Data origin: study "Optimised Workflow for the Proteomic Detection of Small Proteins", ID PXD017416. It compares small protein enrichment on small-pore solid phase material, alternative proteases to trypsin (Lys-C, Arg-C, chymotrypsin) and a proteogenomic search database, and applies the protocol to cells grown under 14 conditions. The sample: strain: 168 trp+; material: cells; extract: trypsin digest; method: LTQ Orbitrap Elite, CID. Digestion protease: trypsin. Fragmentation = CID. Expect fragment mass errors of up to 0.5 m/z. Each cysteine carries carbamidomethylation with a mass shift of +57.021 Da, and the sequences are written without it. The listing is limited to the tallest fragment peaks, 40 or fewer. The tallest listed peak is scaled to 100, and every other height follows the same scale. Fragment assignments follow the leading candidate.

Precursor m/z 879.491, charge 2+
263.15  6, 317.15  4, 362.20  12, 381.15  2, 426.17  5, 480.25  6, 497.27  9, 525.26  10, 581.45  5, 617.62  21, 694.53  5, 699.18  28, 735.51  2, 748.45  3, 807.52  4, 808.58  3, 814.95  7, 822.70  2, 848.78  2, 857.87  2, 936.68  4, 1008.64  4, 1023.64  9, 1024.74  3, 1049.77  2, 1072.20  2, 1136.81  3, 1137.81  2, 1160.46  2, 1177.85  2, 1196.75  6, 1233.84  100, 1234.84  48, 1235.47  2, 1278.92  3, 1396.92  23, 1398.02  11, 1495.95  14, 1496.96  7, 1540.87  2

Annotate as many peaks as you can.
317.15  y3 +VAK
480.25  y4 +Y
581.45  y5 +T
694.53  y6 +I
807.52  y7 +L
936.68  y8 +E
1023.64  y9 +S
1136.81  y10 +L
1233.84  y11 +P
617.62  y11(2+)
1396.92  y12 +Y
699.18  y12(2+)
1495.95  y13 +V
748.45  y13(2+)
263.15  b2 +YV
362.20  b3 +V
525.26  b4 +Y
735.51  b6 +PL
822.70  b7 +S
1177.85  b10 +ELI
1278.92  b11 +T
1540.87  b13 +YV
497.27  a4
1024.74  y9 M+1
1137.81  y10 M+1
1234.84  y11 M+1
1398.02  y12 M+1
1496.96  y13 M+1

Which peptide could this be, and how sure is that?
YVVYPLSELITYVAK
Conf.: 99%

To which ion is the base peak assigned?
Ion: y11. m/z: 1233.84. Corresponds to the last 11 residues (PLSELITYVAK), charge 1+.

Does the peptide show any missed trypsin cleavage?
Missed cleavages: none.

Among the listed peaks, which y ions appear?
y3, y4, y5, y6, y7, y8, y9, y10, y11, y12 and y13.

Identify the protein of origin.
Membrane protein insertase MisCA (misCA, Q01625), residues 41 to 55.